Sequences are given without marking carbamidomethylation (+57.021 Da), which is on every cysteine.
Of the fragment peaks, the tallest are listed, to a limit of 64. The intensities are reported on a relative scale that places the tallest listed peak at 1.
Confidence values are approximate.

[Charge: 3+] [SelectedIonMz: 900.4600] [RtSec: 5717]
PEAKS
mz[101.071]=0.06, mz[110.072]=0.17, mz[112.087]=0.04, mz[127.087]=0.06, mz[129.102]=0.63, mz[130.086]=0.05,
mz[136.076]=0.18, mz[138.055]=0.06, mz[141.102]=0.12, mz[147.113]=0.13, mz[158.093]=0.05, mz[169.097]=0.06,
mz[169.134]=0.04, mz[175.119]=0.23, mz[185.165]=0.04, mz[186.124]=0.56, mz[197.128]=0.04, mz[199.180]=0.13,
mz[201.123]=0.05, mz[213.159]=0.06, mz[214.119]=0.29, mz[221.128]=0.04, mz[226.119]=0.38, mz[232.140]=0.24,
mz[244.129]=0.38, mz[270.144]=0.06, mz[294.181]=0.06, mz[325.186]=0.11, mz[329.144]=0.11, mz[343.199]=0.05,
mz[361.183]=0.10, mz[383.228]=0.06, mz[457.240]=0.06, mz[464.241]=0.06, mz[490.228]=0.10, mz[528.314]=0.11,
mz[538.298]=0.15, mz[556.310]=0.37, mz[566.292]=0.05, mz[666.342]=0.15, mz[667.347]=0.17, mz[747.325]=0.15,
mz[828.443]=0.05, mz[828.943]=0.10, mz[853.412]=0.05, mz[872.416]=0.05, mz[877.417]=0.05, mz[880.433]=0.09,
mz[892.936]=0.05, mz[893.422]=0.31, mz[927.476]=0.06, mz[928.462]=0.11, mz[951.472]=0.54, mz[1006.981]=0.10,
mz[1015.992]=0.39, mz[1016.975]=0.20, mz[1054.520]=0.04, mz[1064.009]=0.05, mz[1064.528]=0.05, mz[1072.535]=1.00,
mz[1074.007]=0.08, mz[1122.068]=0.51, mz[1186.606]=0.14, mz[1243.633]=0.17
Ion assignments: 175.119 [y1+ +R], 232.140 [y2+ +G], 361.183 [y3+ +E], 490.228 [y4+ +E], 747.325 [y6+ +QE], 853.412 [y14++], 951.472 [y16++ +VP], 1015.992 [y17++ +E], 1072.535 [y18++ +L], 1122.068 [y19++ +V], 1243.633 [y21++ +DK], 214.119 [b2+ +NV], 329.144 [b3+ +D], 457.240 [b4+ +K], 556.310 [b5+ +V], 158.093 [y1-NH3+], 892.936 [y15-H2O++], 893.422 [y15-NH3++], 1006.981 [y17-H2O++], 538.298 [b5-H2O+], 270.144 [b5-NH3++], 186.124 [a2+], 528.314 [a5+], 169.134 [internal VP-CO], 185.165 [internal VL-CO], 197.128 [internal VP], 213.159 [internal VL], 244.129 [internal DK], 294.181 [internal VPP], 343.199 [internal VDK], 101.071 [immonium Q], 112.087 [immonium R-NH3], 136.076 [immonium Y]
Candidate: NVDKVLEVPPVVYSRQEQEEEGR - 99%
Mass error: +0.7 ppm; Bond coverage: 12 of 22; Protein: Cytosolic acyl coenzyme A thioester hydrolase (ACOT7, O00154); Position in protein: 169-191; Order taken from the database: N1-V2, V8-P9, P10-E17, Q18-E19

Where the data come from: Sample origin: Homo sapiens. Sample details: material: primary fibroblasts; treatment: interleukin 1-beta; extract: cytoplasmic fraction; method: Q Exactive, data-dependent, label-free. Protease used: trypsin. Fragmentation used: HCD.